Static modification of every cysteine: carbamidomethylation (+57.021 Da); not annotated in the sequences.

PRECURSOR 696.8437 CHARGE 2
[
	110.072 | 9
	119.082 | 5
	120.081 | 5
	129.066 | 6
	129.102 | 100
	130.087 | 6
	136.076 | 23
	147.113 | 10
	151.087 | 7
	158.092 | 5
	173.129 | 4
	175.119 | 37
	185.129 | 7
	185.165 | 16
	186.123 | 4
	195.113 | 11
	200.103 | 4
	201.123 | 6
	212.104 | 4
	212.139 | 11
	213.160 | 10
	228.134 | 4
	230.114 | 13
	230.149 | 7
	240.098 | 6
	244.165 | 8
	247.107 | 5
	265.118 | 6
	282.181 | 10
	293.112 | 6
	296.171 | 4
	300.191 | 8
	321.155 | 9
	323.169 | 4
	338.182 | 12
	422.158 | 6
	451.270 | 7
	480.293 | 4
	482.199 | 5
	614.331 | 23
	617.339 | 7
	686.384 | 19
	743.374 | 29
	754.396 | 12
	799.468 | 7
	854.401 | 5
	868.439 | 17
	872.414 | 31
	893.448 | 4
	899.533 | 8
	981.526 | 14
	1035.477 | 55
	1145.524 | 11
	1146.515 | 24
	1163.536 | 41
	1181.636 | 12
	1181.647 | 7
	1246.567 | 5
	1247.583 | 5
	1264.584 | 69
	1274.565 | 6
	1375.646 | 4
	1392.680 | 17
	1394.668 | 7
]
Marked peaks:
mz,ion
175.119,y1 +R
338.182,y2 +Y
451.270,y3 +I
614.331,y4 +Y
743.374,y5 +E
872.414,y6 +E
1035.477,y7 +Y
1163.536,y8 +Q
1264.584,y9 +T
230.149,b2 +KT
158.092,y1-NH3
321.155,y2-NH3
854.401,y6-H2O
1145.524,y8-H2O
1146.515,y8-NH3
1246.567,y9-H2O
212.139,b2-H2O
1392.680,precursor
212.104,int TQ-H2O
230.114,int TQ
265.118,int YE-CO
293.112,int YE
422.158,int YEE
136.076,Y immonium
Peptide: KTQYEEYIYR
Reliability: 99%
Elemental formula: C64H93N15O20 | Calculated mass: 1391.6721 Da | Error: +0.5 ppm | Explained intensity: 53% | Bond coverage: 9 of 9 | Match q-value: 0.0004 | Order not fixed by the main ion series: none

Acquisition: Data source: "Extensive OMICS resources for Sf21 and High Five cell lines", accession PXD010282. Species in the dataset: Spodoptera frugiperda and Trichoplusia ni. The sample: strain: Sf21; material: cells; extract: tryptic peptides, high pH reversed-phase prefractionated; method: MaxQuant Andromeda peak list, HCD FTMS. Peptides were generated by digestion with trypsin. Fragments with a clear isotope pattern were recalculated as singly charged ions.